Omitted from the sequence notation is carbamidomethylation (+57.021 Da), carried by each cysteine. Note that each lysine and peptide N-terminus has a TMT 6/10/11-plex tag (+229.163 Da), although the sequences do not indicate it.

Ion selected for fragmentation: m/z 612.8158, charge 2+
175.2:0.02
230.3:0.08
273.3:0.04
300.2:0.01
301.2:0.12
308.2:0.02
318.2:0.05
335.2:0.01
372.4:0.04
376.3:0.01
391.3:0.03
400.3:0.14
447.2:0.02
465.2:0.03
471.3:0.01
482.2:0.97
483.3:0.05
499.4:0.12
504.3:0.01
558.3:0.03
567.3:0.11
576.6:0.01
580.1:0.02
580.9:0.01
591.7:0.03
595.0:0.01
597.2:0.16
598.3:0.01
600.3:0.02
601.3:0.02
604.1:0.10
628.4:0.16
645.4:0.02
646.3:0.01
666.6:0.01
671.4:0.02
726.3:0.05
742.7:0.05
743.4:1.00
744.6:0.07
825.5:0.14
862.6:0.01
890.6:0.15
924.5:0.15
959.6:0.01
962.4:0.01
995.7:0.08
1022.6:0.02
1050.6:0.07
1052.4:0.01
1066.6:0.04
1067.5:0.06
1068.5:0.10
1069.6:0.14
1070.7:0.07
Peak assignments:
y1 +R: 175.2
y2 +C: 335.2
y3 +F: 482.2
y4 +D: 597.2
y5 +E: 726.3
y6 +V: 825.5
y7 +V: 924.5
b1 +A: 301.2
b2 +V: 400.3
b3 +V: 499.4
b4 +E: 628.4
b5 +D: 743.4
b6 +F: 890.6
b7 +C: 1050.6
y2-17: 318.2
y3-17: 465.2
a1: 273.3
a2: 372.4
a4: 600.3
a7: 1022.6
precursor-18^2: 604.1
y3 iso1: 483.3
y4 iso1: 598.3
Proposed sequence: AVVEDFCR - firm
Modified residues: only the fixed ones | Calculated mass: 1223.6171 Da | Mass error: -0.1 ppm | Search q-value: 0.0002 | Organism: Paratrimastix pyriformis | Precursor neutral mass: 1223.617 Da | Order not fixed by the main ion series: none

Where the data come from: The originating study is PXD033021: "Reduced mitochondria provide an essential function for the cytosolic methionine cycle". Derived from Paratrimastix pyriformis. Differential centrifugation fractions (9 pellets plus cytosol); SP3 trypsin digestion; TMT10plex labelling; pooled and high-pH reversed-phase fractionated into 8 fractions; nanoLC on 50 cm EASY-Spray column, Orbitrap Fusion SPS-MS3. Sample conditions: material: cells; tmt channels: differential centrifugation subcellular fractions (LOPIT). Digestion enzyme: trypsin. Fragment spectra were generated by CID and measured on Orbitrap Fusion. Fragment tolerance: 0.5 m/z.